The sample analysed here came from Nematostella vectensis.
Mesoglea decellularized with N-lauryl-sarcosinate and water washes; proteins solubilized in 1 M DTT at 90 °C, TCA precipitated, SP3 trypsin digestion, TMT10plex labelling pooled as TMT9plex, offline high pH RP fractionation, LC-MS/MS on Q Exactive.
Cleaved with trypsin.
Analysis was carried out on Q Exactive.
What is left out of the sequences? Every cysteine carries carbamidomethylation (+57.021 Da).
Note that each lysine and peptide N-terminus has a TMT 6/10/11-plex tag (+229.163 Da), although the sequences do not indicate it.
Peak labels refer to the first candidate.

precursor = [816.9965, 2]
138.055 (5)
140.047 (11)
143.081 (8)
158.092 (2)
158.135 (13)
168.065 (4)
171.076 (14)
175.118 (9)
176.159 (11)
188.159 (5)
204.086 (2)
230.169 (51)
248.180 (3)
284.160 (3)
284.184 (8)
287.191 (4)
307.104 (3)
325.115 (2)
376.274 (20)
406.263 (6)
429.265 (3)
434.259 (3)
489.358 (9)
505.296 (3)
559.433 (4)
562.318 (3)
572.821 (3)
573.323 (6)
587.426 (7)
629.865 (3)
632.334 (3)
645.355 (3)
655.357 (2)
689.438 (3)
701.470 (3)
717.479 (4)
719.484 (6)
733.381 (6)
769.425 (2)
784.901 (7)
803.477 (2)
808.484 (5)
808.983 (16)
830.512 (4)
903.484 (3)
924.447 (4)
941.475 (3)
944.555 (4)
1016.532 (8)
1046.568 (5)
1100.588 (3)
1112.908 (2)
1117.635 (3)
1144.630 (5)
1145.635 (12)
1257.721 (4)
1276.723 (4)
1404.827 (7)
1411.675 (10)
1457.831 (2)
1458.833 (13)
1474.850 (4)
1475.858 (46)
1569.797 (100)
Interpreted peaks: 230.169 -> cleaved tag, 376.274 -> y1, 489.358 -> y2, 587.426 -> b1, 1144.630 -> b6, 808.484 -> prec-17^2+, 1046.568 -> y7, 1257.721 -> b7, 830.512 -> b3, 944.555 -> b4, 559.433 -> a1, 689.438 -> y4, 701.470 -> b2, 572.821 -> b6^2+, 803.477 -> y5
Potential peptides:
1. KNENAEIK (good, 90%)
Modifications: only the fixed ones
Formula: C63[13C]12H128N15[15N]3O21
Calculated monoisotopic mass: 1631.9815 Da
Mass error: -1.9 ppm
Bonds covered: 6 of 7
Protein match: Cytosol aminopeptidase (NEMVEDRAFT_v1g247890, A7SX56)
Neutral mass: 1631.978 Da
Stretches of unproven order: A5-E6